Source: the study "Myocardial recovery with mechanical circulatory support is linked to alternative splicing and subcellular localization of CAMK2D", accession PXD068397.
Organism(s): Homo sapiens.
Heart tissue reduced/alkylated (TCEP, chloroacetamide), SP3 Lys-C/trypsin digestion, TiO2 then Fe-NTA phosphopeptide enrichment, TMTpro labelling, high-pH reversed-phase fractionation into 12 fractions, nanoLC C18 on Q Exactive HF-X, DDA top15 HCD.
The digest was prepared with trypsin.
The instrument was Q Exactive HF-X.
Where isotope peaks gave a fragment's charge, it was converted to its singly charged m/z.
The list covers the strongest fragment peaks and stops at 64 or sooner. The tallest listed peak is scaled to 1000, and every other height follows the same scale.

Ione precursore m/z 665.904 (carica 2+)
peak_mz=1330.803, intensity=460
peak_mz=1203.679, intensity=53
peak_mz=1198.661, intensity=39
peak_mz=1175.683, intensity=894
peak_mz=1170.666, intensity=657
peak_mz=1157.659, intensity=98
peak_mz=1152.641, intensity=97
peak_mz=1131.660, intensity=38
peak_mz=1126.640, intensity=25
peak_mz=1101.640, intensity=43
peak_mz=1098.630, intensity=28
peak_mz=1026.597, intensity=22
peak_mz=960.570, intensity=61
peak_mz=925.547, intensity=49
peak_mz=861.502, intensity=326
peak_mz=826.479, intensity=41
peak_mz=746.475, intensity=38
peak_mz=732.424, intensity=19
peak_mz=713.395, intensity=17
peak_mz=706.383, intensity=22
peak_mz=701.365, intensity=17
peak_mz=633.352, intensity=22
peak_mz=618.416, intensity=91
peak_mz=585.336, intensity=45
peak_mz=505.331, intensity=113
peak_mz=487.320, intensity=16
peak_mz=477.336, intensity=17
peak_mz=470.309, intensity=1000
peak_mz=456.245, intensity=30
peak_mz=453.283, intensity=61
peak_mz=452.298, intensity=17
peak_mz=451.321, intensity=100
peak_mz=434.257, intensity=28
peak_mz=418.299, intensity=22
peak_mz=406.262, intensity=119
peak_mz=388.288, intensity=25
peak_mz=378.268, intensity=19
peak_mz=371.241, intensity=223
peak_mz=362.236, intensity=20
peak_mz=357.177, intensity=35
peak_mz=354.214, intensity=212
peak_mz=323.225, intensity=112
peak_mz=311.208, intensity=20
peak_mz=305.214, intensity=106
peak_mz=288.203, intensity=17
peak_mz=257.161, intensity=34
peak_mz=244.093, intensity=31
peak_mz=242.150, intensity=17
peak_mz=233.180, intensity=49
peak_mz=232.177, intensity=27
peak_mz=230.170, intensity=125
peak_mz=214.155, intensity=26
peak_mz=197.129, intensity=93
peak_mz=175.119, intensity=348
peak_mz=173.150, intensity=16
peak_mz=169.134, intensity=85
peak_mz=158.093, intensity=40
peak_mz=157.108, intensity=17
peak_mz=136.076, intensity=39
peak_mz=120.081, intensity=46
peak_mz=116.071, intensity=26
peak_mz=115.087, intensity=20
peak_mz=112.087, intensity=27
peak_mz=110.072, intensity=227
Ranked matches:
1. (+304.21)-TVLQDVPVR, probability 99%
Modified residues: a TMTpro tag on the N-terminus
Formula: C53[13C]7H104N14[15N]2O17
Calculated monoisotopic mass: 1329.7941 Da
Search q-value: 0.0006
Protein match: Alpha-2-macroglobulin (A2M, P01023)
Position in protein: 1432-1440
Peptide ends: one end was not made by the enzyme
What each peak is:
peak_mz=1330.803, intensity=460, annotation=prec
peak_mz=1203.679, intensity=53, annotation=n/a
peak_mz=1198.661, intensity=39, annotation=n/a
peak_mz=1175.683, intensity=894, annotation=n/a
peak_mz=1170.666, intensity=657, annotation=n/a
peak_mz=1157.659, intensity=98, annotation=n/a
peak_mz=1152.641, intensity=97, annotation=n/a
peak_mz=1131.660, intensity=38, annotation=n/a
peak_mz=1126.640, intensity=25, annotation=n/a
peak_mz=1101.640, intensity=43, annotation=n/a
peak_mz=1098.630, intensity=28, annotation=n/a
peak_mz=1026.597, intensity=22, annotation=n/a
peak_mz=960.570, intensity=61, annotation=b6
peak_mz=925.547, intensity=49, annotation=y8
peak_mz=861.502, intensity=326, annotation=b5
peak_mz=826.479, intensity=41, annotation=y7
peak_mz=746.475, intensity=38, annotation=b4
peak_mz=732.424, intensity=19, annotation=n/a
peak_mz=713.395, intensity=17, annotation=y6
peak_mz=706.383, intensity=22, annotation=n/a
peak_mz=701.365, intensity=17, annotation=n/a
peak_mz=633.352, intensity=22, annotation=n/a
peak_mz=618.416, intensity=91, annotation=b3
peak_mz=585.336, intensity=45, annotation=y5
peak_mz=505.331, intensity=113, annotation=b2
peak_mz=487.320, intensity=16, annotation=b2-H2O
peak_mz=477.336, intensity=17, annotation=a2
peak_mz=470.309, intensity=1000, annotation=y4
peak_mz=456.245, intensity=30, annotation=VLQD internal
peak_mz=453.283, intensity=61, annotation=y4-NH3
peak_mz=452.298, intensity=17, annotation=y4-H2O
peak_mz=451.321, intensity=100, annotation=n/a
peak_mz=434.257, intensity=28, annotation=n/a
peak_mz=418.299, intensity=22, annotation=n/a
peak_mz=406.262, intensity=119, annotation=b1
peak_mz=388.288, intensity=25, annotation=n/a
peak_mz=378.268, intensity=19, annotation=a1
peak_mz=371.241, intensity=223, annotation=y3
peak_mz=362.236, intensity=20, annotation=n/a
peak_mz=357.177, intensity=35, annotation=LQD internal
peak_mz=354.214, intensity=212, annotation=y3-NH3
peak_mz=323.225, intensity=112, annotation=n/a
peak_mz=311.208, intensity=20, annotation=n/a
peak_mz=305.214, intensity=106, annotation=whole tag
peak_mz=288.203, intensity=17, annotation=n/a
peak_mz=257.161, intensity=34, annotation=y2-NH3
peak_mz=244.093, intensity=31, annotation=QD internal
peak_mz=242.150, intensity=17, annotation=LQ internal
peak_mz=233.180, intensity=49, annotation=n/a
peak_mz=232.177, intensity=27, annotation=n/a
peak_mz=230.170, intensity=125, annotation=n/a
peak_mz=214.155, intensity=26, annotation=LQ-CO internal
peak_mz=197.129, intensity=93, annotation=VP internal
peak_mz=175.119, intensity=348, annotation=y1
peak_mz=173.150, intensity=16, annotation=n/a
peak_mz=169.134, intensity=85, annotation=VP-CO internal
peak_mz=158.093, intensity=40, annotation=y1-NH3
peak_mz=157.108, intensity=17, annotation=y1-H2O
peak_mz=136.076, intensity=39, annotation=n/a
peak_mz=120.081, intensity=46, annotation=n/a
peak_mz=116.071, intensity=26, annotation=n/a
peak_mz=115.087, intensity=20, annotation=n/a
peak_mz=112.087, intensity=27, annotation=imm R-NH3
peak_mz=110.072, intensity=227, annotation=n/a